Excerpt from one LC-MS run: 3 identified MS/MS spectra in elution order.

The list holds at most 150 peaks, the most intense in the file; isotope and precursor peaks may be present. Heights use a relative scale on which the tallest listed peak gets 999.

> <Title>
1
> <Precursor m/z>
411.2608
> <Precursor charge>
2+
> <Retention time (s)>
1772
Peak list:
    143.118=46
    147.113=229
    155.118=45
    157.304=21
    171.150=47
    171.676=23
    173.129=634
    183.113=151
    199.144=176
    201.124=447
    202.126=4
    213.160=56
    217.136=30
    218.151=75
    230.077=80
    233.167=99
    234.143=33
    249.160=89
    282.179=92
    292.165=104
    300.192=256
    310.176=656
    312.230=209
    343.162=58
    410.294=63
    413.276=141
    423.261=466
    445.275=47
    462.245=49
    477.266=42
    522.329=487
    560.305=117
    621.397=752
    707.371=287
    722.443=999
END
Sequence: VTVVLYK
Probability: 99%
Matched peaks: 147.113: y1 | 310.176: y2 | 423.261: y3 | 522.329: y4 | 621.397: y5 | 722.443: y6 | 201.124: b2 | 300.192: b3 | 292.165: y2-H2O | 183.113: b2-H2O | 282.179: b3-H2O | 173.129: a2 | 171.150: internal VV-CO | 199.144: internal VV | 213.160: internal VL | 312.230: internal VVL | 413.276: internal TVVL | 202.126: b2 13C

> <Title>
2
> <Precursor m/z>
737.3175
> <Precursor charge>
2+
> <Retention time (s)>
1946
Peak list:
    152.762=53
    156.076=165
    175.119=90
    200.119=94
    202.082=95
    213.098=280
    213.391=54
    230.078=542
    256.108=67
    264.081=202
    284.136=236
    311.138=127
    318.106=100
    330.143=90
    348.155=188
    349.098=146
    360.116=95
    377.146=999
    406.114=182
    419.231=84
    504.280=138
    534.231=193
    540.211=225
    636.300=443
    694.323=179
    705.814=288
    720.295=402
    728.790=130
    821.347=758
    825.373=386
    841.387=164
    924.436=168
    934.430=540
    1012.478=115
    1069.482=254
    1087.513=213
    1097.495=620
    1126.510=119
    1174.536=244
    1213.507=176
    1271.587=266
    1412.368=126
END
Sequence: NDFYITGESYAGH
Probability: 99%
Matched peaks: 156.076: y1 | 213.098: y2 | 284.136: y3 | 534.231: y5 | 720.295: y7 | 821.347: y8 | 934.430: y9 | 1097.495: y10 | 230.078: b2 | 377.146: b3 | 540.211: b4 | 360.116: b3-NH3 | 202.082: a2 | 311.138: internal FY

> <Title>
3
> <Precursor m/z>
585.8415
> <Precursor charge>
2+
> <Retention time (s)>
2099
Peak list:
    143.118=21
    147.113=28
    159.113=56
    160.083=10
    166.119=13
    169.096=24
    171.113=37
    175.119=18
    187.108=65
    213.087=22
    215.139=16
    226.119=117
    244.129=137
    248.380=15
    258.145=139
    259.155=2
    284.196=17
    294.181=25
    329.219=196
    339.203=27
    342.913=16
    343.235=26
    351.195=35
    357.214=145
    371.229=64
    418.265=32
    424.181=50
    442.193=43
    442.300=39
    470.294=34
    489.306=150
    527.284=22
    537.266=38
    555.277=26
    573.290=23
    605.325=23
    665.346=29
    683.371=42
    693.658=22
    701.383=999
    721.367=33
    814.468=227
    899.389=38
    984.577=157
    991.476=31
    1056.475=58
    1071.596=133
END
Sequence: VSGLIPDAGTLK
Probability: 99%
Matched peaks: 147.113: y1 | 418.265: y4 | 489.306: y5 | 701.383: y7 | 351.195: y7²⁺ | 814.468: y8 | 984.577: y10 | 1071.596: y11 | 187.108: b2 | 244.129: b3 | 357.214: b4 | 470.294: b5 | 343.235: y3-H2O | 683.371: y7-H2O | 169.096: b2-H2O | 226.119: b3-H2O | 339.203: b4-H2O | 159.113: a2 | 329.219: a4 | 442.300: a5 | 143.118: internal GL-CO | 171.113: internal GL | 213.087: internal PD | 215.139: internal TL | 258.145: internal SGL | 284.196: internal GLI | 371.229: internal SGLI | 442.193: internal PDAGT | 555.277: internal PDAGTL

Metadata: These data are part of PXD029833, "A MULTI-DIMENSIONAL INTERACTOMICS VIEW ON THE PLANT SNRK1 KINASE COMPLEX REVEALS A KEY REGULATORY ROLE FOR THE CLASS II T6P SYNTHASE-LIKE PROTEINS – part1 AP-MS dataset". organism=Arabidopsis thaliana. The study maps the protein interaction landscape of the plant SnRK1 kinase complex in Arabidopsis. This part holds affinity purification–mass spectrometry runs of GSrhino-tagged SnRK1 subunits and interactors, expressed in cell cultures or seedlings, with some experiments using DSP cross-linking or digitonin. The peptides result from digestion with trypsin.